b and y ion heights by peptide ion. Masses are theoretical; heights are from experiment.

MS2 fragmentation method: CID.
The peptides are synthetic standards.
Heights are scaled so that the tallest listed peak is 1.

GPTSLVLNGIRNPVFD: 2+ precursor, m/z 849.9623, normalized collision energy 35
• 256.129 0.01 b3
• 281.113 0.05 y2
• 343.161 0.04 b4
• 380.182 0.01 y3
• 456.245 0.04 b5
• 459.246 0.02 y8²⁺
• 477.234 0.21 y4
• 516.267 0.01 y9²⁺
• 555.314 0.10 b6
• 591.277 0.23 y5
• 611.849 0.14 b12²⁺
• 622.343 0.04 y11²⁺
• 660.375 0.18 b13²⁺
• 668.398 0.12 b7
• 678.885 0.09 y12²⁺
• 709.909 0.82 b14²⁺
• 722.401 0.07 y13²⁺
• 747.378 0.41 y6
• 772.925 0.03 y14²⁺
• 782.441 0.14 b8
• 783.444 1.00 b15²⁺
• 821.452 0.44 y15²⁺
• 839.462 0.02 b9
• 860.462 0.04 y7
• 917.484 0.18 y8
• 952.546 0.09 b10
• 1031.527 0.15 y9
• 1108.647 0.42 b11
• 1144.611 0.13 y10
• 1222.690 0.38 b12
• 1243.679 0.08 y11
• 1319.743 0.01 b13
• 1356.763 0.06 y12
• 1418.811 0.07 b14
• 1443.795 0.01 y13
• 1544.843 0.01 y14

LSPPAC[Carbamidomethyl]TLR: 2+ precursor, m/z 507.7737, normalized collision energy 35
• 175.119 0.01 y1
• 201.123 0.01 b2
• 275.144 0.01 y4²⁺
• 288.203 0.01 y2
• 298.176 0.01 b3
• 359.189 0.01 y6²⁺
• 389.251 0.01 y3
• 395.229 0.01 b4
• 407.716 1.00 y7²⁺
• 451.232 0.01 y8²⁺
• 466.266 0.01 b5
• 549.281 0.01 y4
• 620.318 0.01 y5
• 626.297 0.01 b6
• 717.371 0.02 y6
• 727.344 0.01 b7
• 814.424 0.04 y7
• 840.428 0.01 b8
• 901.456 0.01 y8

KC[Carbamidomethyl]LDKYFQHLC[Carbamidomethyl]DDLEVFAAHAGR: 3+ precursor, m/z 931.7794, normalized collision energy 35
• 289.133 0.02 b2
• 303.178 0.07 y3
• 323.173 0.01 b5²⁺
• 365.193 0.03 y7²⁺
• 402.217 0.05 b3
• 440.236 0.24 y4
• 478.239 0.01 b7²⁺
• 479.249 0.02 y9²⁺
• 511.274 0.25 y5
• 517.244 0.27 b4
• 535.791 0.06 y10²⁺
• 542.268 0.03 b8²⁺
• 582.311 0.33 y6
• 593.304 0.11 y11²⁺
• 610.798 0.09 b9²⁺
• 645.339 0.18 b5
• 667.340 0.28 b10²⁺
• 729.379 1.00 y7
• 747.355 0.21 b11²⁺
• 787.375 0.29 y14²⁺
• 804.869 0.44 b12²⁺
• 808.402 0.14 b6
• 828.448 0.77 y8
• 855.904 0.40 y15²⁺
• 862.382 0.41 b13²⁺
• 918.924 0.33 b14²⁺
• 919.934 0.49 y16²⁺
• 955.471 0.19 b7
• 957.490 0.56 y9
• 983.445 0.65 b15²⁺
• 993.468 0.31 y17²⁺
• 1032.979 0.85 b16²⁺
• 1070.574 0.58 y10
• 1075.000 0.27 y18²⁺
• 1083.529 0.35 b8
• 1106.514 0.49 b17²⁺
• 1139.047 0.44 y19²⁺
• 1142.032 0.38 b18²⁺
• 1177.551 0.47 b19²⁺
• 1185.601 0.38 y11
• 1196.561 0.17 y20²⁺
• 1220.588 0.18 b9
• 1246.080 0.13 b20²⁺
• 1253.103 0.19 y21²⁺
• 1281.599 0.24 b21²⁺
• 1300.628 0.25 y12
• 1310.110 0.13 b22²⁺
• 1333.118 0.20 y22²⁺
• 1333.672 0.36 b10
• 1460.659 0.33 y13
• 1493.703 0.01 b11
• 1573.743 0.16 y14
• 1608.730 0.01 b12
• 1710.802 0.03 y15
• 1723.757 0.01 b13
• 1836.841 0.01 b14
• 1838.860 0.01 y16
• 1965.883 0.01 b15
• 1985.929 0.01 y17

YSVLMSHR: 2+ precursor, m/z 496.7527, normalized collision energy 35
• 175.119 0.06 y1
• 251.103 0.14 b2
• 265.629 0.01 y4²⁺
• 312.178 0.08 y2
• 322.171 0.06 y5²⁺
• 350.171 0.14 b3
• 371.705 0.47 y6²⁺
• 399.210 0.50 y3
• 415.221 0.30 y7²⁺
• 463.255 0.14 b4
• 530.250 1.00 y4
• 594.296 0.03 b5
• 643.334 0.95 y5
• 681.328 0.01 b6
• 742.403 0.40 y6
• 818.387 0.06 b7
• 829.435 0.09 y7

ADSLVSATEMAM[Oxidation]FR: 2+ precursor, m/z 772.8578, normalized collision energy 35
• 274.103 0.02 b3
• 322.187 0.17 y2
• 387.187 0.07 b4
• 451.199 0.04 y7²⁺
• 469.223 0.36 y3
• 486.256 0.27 b5
• 530.234 0.04 y9²⁺
• 540.260 0.33 y4
• 573.288 0.11 b6
• 579.768 0.03 y10²⁺
• 636.310 0.02 y11²⁺
• 644.325 0.19 b7
• 671.300 0.34 y5
• 679.826 0.03 y12²⁺
• 737.339 0.08 y13²⁺
• 745.373 0.26 b8
• 800.343 0.26 y6
• 874.415 0.12 b9
• 901.391 0.53 y7
• 972.428 0.26 y8
• 1005.456 0.25 b10
• 1059.460 1.00 y9
• 1076.493 0.16 b11
• 1158.528 0.19 y10
• 1223.528 0.12 b12
• 1271.612 0.01 y11
• 1358.644 0.01 y12
• 1370.597 0.10 b13

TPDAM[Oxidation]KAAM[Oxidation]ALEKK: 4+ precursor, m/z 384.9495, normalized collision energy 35
• 138.108 0.02 y2²⁺
• 147.113 0.02 y1
• 173.116 0.01 y4³⁺
• 199.108 0.02 b2
• 259.171 0.01 y4²⁺
• 269.486 0.01 y7³⁺
• 275.208 0.03 y2
• 293.165 0.01 y8³⁺
• 294.689 0.01 y5²⁺
• 314.135 0.02 b3
• 330.655 0.01 b6²⁺
• 366.173 0.18 b7²⁺
• 368.207 0.02 y6²⁺
• 385.172 0.01 b4
• 401.692 0.01 b8²⁺
• 403.726 0.02 y7²⁺
• 404.250 0.05 y3
• 408.554 0.09 y11³⁺
• 439.244 0.03 y8²⁺
• 475.210 0.03 b9²⁺
• 479.248 1.00 y13³⁺
• 503.292 0.02 y9²⁺
• 510.728 0.03 b10²⁺
• 517.334 0.01 y4
• 532.207 0.01 b5
• 567.270 0.01 b11²⁺
• 576.809 0.01 y10²⁺
• 588.372 0.01 y5
• 612.328 0.02 y11²⁺
• 631.791 0.02 b12²⁺
• 660.302 0.01 b6
• 669.841 0.02 y12²⁺
• 718.368 0.01 y13²⁺
• 731.339 0.01 b7
• 735.407 0.01 y6
• 802.376 0.01 b8
• 806.444 0.01 y7
• 877.481 0.01 y8
• 949.412 0.01 b9
• 1020.449 0.01 b10

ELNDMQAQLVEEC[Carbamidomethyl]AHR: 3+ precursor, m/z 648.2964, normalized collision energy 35
• 192.111 0.01 y3²⁺
• 243.134 0.24 b2
• 272.126 0.02 y4²⁺
• 312.178 0.01 y2
• 336.648 0.02 y5²⁺
• 357.177 0.03 b3
• 383.215 0.01 y3
• 401.169 0.05 y6²⁺
• 450.703 0.03 y7²⁺
• 472.204 0.02 b4
• 507.245 0.10 y8²⁺
• 543.246 0.02 y4
• 571.275 0.19 y9²⁺
• 603.244 0.07 b5
• 606.793 0.89 y10²⁺
• 670.822 1.00 y11²⁺
• 672.288 0.13 y5
• 731.303 0.02 b6
• 736.343 0.80 y12²⁺
• 793.856 0.55 y13²⁺
• 801.331 0.04 y6
• 802.340 0.02 b7
• 850.878 0.60 y14²⁺
• 884.885 0.01 b15²⁺
• 900.399 0.03 y7
• 907.420 0.03 y15²⁺
• 930.399 0.03 b8
• 1013.483 0.02 y8
• 1043.483 0.01 b9
• 1141.542 0.01 y9
• 1142.551 0.01 b10
• 1586.705 0.01 y13

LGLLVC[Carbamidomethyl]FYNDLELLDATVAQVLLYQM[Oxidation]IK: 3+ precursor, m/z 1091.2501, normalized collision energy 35
• 397.281 0.15 b4
• 406.223 0.01 y6²⁺
• 407.232 0.26 y3
• 496.349 0.22 b5
• 512.299 0.06 y8²⁺
• 535.291 0.38 y4
• 576.328 0.08 y9²⁺
• 656.380 0.12 b6
• 661.381 0.08 y11²⁺
• 698.354 1.00 y5
• 711.905 0.01 y12²⁺
• 747.423 0.17 y13²⁺
• 803.448 0.19 b7
• 811.438 0.78 y6
• 861.479 0.15 y15²⁺
• 924.522 0.90 y7
• 966.512 0.47 b8
• 982.542 0.20 y17²⁺
• 1023.591 0.35 y8
• 1039.084 0.21 y18²⁺
• 1080.555 0.06 b9
• 1096.598 0.05 y19²⁺
• 1151.649 0.30 y9
• 1153.619 0.20 y20²⁺
• 1195.582 0.16 b10
• 1222.686 0.60 y10
• 1308.666 0.13 b11
• 1308.685 0.13 y22²⁺
• 1321.755 0.20 y11
• 1388.700 0.10 y23²⁺
• 1422.802 0.16 y12
• 1437.708 0.28 b12
• 1493.840 0.13 y13
• 1494.777 0.08 y25²⁺
• 1550.792 0.25 b13
• 1579.829 0.06 y27²⁺
• 1608.867 0.14 y14
• 1663.876 0.35 b14
• 1721.951 0.03 y15
• 1778.903 0.11 b15
• 1835.035 0.02 y16
• 1849.940 0.12 b16
• 1950.988 0.04 b17

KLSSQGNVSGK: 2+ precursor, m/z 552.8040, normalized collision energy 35
• 204.134 0.07 y2
• 242.186 0.15 b2
• 281.153 0.04 y6²⁺
• 291.166 0.17 y3
• 329.218 0.08 b3
• 358.190 0.01 b7²⁺
• 388.698 0.03 y8²⁺
• 390.235 0.07 y4
• 416.250 0.07 b4
• 432.215 0.02 y9²⁺
• 451.241 0.06 b9²⁺
• 479.751 0.07 b10²⁺
• 504.278 0.18 y5
• 561.299 0.16 y6
• 601.330 0.03 b6
• 689.358 0.14 y7
• 715.373 0.03 b7
• 776.390 0.11 y8
• 814.442 0.18 b8
• 863.422 1.00 y9
• 901.474 0.14 b9
• 958.495 0.17 b10
• 976.506 0.51 y10

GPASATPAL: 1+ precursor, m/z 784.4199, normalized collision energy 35
• 226.119 0.01 b3
• 300.192 0.29 y3
• 313.151 0.04 b4
• 384.188 0.05 b5
• 401.239 0.45 y4
• 472.277 0.02 y5
• 485.235 1.00 b6
• 559.309 0.05 y6
• 582.288 0.05 b7
• 630.346 0.08 y7
• 653.325 0.28 b8
• 727.398 0.01 y8

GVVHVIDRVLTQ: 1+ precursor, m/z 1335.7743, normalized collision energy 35
• 393.224 0.02 b4
• 460.277 0.01 y4
• 492.293 0.13 b5
• 605.377 0.10 b6
• 616.378 1.00 y5
• 720.404 0.11 b7
• 731.405 0.05 y6
• 844.489 0.03 y7
• 876.505 0.21 b8
• 943.557 0.05 y8
• 975.573 0.05 b9
• 1080.616 0.09 y9
• 1088.657 0.79 b10
• 1179.684 0.04 y10
• 1189.705 0.32 b11
• 1278.753 0.03 y11

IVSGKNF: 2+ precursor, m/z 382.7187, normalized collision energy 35
• 166.086 0.01 y1
• 213.160 0.40 b2
• 233.126 0.01 y4²⁺
• 243.158 0.01 b5²⁺
• 276.642 0.01 y5²⁺
• 280.129 0.01 y2
• 300.179 0.02 b6²⁺
• 300.192 0.02 b3
• 326.177 0.01 y6²⁺
• 357.213 0.01 b4
• 408.224 0.01 y3
• 465.246 0.02 y4
• 485.308 0.01 b5
• 552.278 1.00 y5
• 599.351 0.01 b6
• 651.346 0.02 y6

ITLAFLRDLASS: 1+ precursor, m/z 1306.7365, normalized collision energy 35
• 399.260 0.01 b4
• 492.230 0.01 y5
• 546.329 0.06 b5
• 648.331 0.09 y6
• 659.413 0.03 b6
• 761.415 0.08 y7
• 815.514 0.40 b7
• 908.484 0.11 y8
• 930.541 1.00 b8
• 979.521 0.12 y9
• 1043.625 0.18 b9
• 1092.605 0.10 y10
• 1114.662 0.20 b10
• 1193.652 0.13 y11
• 1201.694 0.77 b11